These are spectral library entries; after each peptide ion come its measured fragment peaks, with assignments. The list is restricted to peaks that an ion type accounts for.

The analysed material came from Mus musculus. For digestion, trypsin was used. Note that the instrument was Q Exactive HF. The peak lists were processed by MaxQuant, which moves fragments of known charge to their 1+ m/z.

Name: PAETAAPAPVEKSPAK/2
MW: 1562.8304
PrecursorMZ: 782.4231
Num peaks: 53
129.103 36 y1-H2O
130.087 11 y1-NH3
141.102 185 a2
147.113 40 y1
169.097 368 b2
173.092 20 internal TA
185.092 13 internal SP
197.129 15 internal PV
201.087 24 internal AE
213.087 20 internal ET-H2O
218.150 13 y2
231.098 26 internal ET
240.135 58 internal AAP
244.130 24 internal TAA
258.145 15 internal EK
270.145 60 a3
284.124 62 internal AET-H2O
298.140 563 b3
302.135 74 internal AET
311.172 16 internal AAPA
315.203 146 y3
326.169 47 internal PVE
341.182 24 internal TAAP
373.172 52 internal AETA
381.177 151 b4-H2O
384.225 22 y4-H2O
399.188 207 b4
402.235 96 y4
442.230 87 a5
452.215 189 b5-H2O
454.267 65 internal PVEK
470.225 226 b5
494.258 71 internal PAPVE
513.268 136 a6
523.252 174 b6-H2O
530.331 73 y5
541.263 283 b6
541.297 30 internal PVEKS
622.357 75 internal PAPVEK
638.315 20 b7
659.373 36 y6
709.353 31 b8
855.495 182 y8
926.532 42 y9
1005.573 32 y10-H2O
1023.585 999 y10
1094.622 287 y11
1165.659 121 y12
1249.644 20 b13
1266.707 113 y13
1395.750 65 y14
1466.787 23 y15
1563.841 266 prec
Chance of being right: 99%

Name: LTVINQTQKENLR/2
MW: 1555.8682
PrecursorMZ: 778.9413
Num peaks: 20
101.072 187 imm(Q)
175.119 540 y1
187.145 159 a2
197.129 420 b2-H2O
215.140 414 b2
296.198 999 b3-H2O
314.208 162 b3
399.297 77 a4
402.248 81 y3
427.294 31 b4
531.290 195 y4
565.798 44 y9++
622.344 50 y10++
659.385 116 y5
787.443 86 y6
888.491 212 y7
1016.551 105 y8
1130.596 482 y9
1243.677 68 y10
1556.882 334 prec
Chance of being right: 99%

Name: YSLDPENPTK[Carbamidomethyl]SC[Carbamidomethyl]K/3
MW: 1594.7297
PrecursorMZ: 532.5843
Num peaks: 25
102.056 62 imm(E)
129.103 218 y1-H2O
130.087 54 y1-NH3
136.076 999 imm(Y)
147.113 102 y1
223.108 287 a2
233.093 34 b2-H2O
251.103 175 b2
307.144 35 y2
316.151 51 internal SLD
341.147 149 internal PEN
342.131 43 internal DPE
346.177 37 b3-H2O
394.177 75 y3
456.173 27 internal DPEN
479.215 41 b4
579.294 45 y4
680.341 45 y5
777.394 427 y6
891.438 224 y7
1020.480 59 y8
1099.522 55 y9-H2O
1117.534 846 y9
1232.561 128 y10
1432.674 41 y12
Chance of being right: 90%

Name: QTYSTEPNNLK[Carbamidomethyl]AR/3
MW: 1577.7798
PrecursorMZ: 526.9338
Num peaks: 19
101.072 129 a1
102.056 156 imm(E)
136.076 999 imm(Y)
158.093 38 y1-NH3
175.119 424 y1
202.119 43 a2
212.103 214 b2-H2O
213.087 81 b2-NH3
230.114 50 b2
246.156 117 y2
326.146 35 internal PNN
431.273 179 y3
544.357 62 y4
563.247 31 b5-H2O
658.401 90 y5
692.289 73 b6-H2O
772.443 52 y6
852.469 41 y7-NH3
869.496 471 y7
Chance of being right: 90%